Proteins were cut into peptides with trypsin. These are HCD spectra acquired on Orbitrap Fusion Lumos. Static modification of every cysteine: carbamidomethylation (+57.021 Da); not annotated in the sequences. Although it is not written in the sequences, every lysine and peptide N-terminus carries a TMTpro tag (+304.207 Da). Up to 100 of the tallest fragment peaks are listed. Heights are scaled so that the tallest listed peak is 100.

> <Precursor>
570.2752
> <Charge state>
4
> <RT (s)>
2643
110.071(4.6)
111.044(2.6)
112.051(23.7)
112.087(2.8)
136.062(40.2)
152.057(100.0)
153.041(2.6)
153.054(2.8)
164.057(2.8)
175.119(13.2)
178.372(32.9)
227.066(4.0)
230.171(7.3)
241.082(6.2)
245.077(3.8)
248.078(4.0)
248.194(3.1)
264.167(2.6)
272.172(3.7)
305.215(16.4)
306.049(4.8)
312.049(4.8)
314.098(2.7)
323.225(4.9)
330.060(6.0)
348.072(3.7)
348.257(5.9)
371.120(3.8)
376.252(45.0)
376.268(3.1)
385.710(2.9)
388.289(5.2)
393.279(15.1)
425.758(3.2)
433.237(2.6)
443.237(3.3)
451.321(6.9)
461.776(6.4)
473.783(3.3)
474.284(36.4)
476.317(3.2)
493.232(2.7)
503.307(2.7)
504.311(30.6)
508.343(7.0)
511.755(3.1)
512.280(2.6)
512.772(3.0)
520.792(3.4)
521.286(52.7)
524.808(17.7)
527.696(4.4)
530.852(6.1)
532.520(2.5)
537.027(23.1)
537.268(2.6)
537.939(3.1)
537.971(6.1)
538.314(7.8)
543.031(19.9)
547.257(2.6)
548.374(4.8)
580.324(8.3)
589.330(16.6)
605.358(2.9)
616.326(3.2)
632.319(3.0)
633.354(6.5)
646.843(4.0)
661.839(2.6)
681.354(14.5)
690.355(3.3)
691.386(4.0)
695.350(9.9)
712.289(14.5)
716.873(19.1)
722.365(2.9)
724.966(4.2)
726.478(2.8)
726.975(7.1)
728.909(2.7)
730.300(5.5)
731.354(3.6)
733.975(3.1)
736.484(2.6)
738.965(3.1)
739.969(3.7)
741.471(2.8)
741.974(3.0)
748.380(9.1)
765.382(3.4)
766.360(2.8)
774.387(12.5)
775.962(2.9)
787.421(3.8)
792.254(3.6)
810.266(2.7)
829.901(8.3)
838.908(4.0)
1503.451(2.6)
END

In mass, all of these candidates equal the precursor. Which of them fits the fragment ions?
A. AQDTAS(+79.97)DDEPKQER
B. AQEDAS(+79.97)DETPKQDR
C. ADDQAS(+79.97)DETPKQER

Selected: B, AQEDAS(+79.97)DETPKQDR.

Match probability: 98%
Assigned peaks:
175.12: y1
425.76: y4(2+)
474.28: y5(2+)
524.81: y6(2+)
589.33: y7(2+)
646.84: y8(2+)
376.25: b1
504.31: b2
633.35: b3
748.38: b4
580.32: y7-H2O(2+)
681.35: y9-H3PO4(2+)
716.87: y10-H3PO4(2+)
774.39: y11-H3PO4(2+)
838.91: y12-H3PO4(2+)
616.33: b3-NH3
731.35: b4-NH3
348.26: a1
476.32: a2
605.36: a3
112.09: R-NH3 immonium
305.22: tag ion